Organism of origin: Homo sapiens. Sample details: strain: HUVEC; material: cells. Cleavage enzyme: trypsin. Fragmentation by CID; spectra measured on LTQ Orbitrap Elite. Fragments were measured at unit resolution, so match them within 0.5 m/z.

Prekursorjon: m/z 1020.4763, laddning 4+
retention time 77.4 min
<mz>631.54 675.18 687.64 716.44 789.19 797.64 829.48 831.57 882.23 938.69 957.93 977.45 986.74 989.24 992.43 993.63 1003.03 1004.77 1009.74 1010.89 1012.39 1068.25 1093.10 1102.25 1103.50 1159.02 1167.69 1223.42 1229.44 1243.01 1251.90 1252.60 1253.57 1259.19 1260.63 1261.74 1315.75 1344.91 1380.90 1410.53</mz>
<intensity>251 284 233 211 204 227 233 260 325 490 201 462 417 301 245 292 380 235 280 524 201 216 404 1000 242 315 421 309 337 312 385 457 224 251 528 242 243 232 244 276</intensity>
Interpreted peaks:
y9 977.45
y12 +PGE 1260.63
y13²⁺ +I 687.64
y18²⁺ 1009.74
y20²⁺ +NA 1102.25
y21²⁺ +L 1159.02
y22²⁺ +E 1223.42
y23²⁺ +G 1251.90
y24²⁺ +Q 1315.75
b9 992.43
b14²⁺ 789.19
b16²⁺ +GE 882.23
b17²⁺ +L 938.69
y27³⁺ or b18-H2O²⁺ 986.74
y12 13C 1261.74
Top hit: EQDGFTGKEEVVEQGELNATEEVWIPGEGHPESPEPK isolated at M+1 (confidence 60%); or EQDGFTGKEEVVEQGELN(+0.98)ATEEVWIPGEGHPESPEPK (confidence 20%)
Observed mass: 4077.876 Da (M+1 peak)